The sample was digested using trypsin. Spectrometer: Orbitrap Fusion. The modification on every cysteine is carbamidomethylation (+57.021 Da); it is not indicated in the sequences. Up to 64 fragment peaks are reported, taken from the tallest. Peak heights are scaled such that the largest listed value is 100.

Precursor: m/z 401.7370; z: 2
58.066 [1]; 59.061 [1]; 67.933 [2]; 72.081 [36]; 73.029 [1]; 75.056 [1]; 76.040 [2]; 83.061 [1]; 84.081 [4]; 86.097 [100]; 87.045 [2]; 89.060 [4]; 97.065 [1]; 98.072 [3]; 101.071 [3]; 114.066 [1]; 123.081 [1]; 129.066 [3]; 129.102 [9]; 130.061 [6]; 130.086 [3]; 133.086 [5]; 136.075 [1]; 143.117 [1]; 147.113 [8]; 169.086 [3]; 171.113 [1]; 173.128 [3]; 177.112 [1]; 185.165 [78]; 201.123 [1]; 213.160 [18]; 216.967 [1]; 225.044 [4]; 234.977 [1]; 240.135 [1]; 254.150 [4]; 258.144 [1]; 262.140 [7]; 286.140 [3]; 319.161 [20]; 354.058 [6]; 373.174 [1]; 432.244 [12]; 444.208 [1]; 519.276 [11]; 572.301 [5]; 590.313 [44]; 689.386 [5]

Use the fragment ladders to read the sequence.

The precursor, m/z 401.7370 with charge state 2+, has neutral mass 801.459 Da.

y ions, from the C-terminus, starting at water plus a proton (19.018):
y1 147.113: +128.095 = K
y2 262.140: +115.027 = D
y3 319.161: +57.021 = G
y4 432.244: +113.083 = L/I
y5 519.276: +87.032 = S
y6 590.313: +71.037 = A
y7 689.386: +99.073 = V
Difference between MH+ and the last y ion: 113.08 = L/I

For the matched peptide, LVASIGDK, the calculated mass is 801.460 Da. The steps do not tell L from I, so the letters chosen there are not shown by the ladders.

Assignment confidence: 99%
Ions assigned:
147.11 → y1
262.14 → y2
319.16 → y3
432.24 → y4
519.28 → y5
590.31 → y6
689.39 → y7
213.16 → b2
129.10 → y1-18
130.09 → y1-17
572.30 → y6-18
185.17 → a2
143.12 → internal VA-28
171.11 → internal VA
173.13 → internal SI-28
201.12 → internal SI
240.14 → internal VAS-18
258.14 → internal VAS
286.14 → internal IGD
373.17 → internal SIGD
72.08 → V immonium
84.08 → K-17 immonium
86.10 → L/I immonium